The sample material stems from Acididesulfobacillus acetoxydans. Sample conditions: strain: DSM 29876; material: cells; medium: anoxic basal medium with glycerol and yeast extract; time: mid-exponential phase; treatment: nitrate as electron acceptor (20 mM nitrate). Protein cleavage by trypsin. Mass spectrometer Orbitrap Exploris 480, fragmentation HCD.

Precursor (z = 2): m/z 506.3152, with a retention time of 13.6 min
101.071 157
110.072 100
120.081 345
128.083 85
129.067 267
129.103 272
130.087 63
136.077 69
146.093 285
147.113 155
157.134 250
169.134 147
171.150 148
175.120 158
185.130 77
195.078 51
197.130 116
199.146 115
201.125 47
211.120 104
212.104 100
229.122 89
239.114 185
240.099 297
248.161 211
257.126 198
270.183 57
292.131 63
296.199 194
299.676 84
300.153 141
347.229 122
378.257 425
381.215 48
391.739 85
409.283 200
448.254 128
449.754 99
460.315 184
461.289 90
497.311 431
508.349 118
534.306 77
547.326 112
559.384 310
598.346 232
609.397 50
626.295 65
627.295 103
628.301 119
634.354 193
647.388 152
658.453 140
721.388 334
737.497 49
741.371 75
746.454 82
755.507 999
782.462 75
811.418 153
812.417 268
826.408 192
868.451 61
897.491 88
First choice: QQPVVLVTK
Match probability: 0.99
PTMs: none; Elemental formula: C46H82N12O13; Theoretical neutral mass: 1010.6124 Da; Mass error: +3.4 ppm; Explained intensity: 54%; Cleavages seen: 7 of 8; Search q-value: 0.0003; Species: Acididesulfobacillus acetoxydans; Order taken from the database: none
Assignments: 755.507 -> y7, 497.311 -> precursor-18(2+), 378.257 -> y7(2+), 559.384 -> y5, 240.099 -> b2-17, 129.103 -> y1-18, 248.161 -> y2, 409.283 -> internal-PVVL, 257.126 -> b2, 296.199 -> internal-PVV, 239.114 -> b2-18, 460.315 -> y4, 101.071 -> a1, 147.113 -> y1, 647.388 -> b6-18, 171.150 -> internal-VV-28, 169.134 -> internal-PV-28, 658.453 -> y6, 347.229 -> y3, 508.349 -> internal-PVVLV, 197.130 -> internal-PV, 199.146 -> internal-VV, 746.454 -> b7-18, 534.306 -> b5-18, 130.087 -> y1-17, 609.397 -> internal-PVVLVT, 737.497 -> y7-18, 201.125 -> internal-VT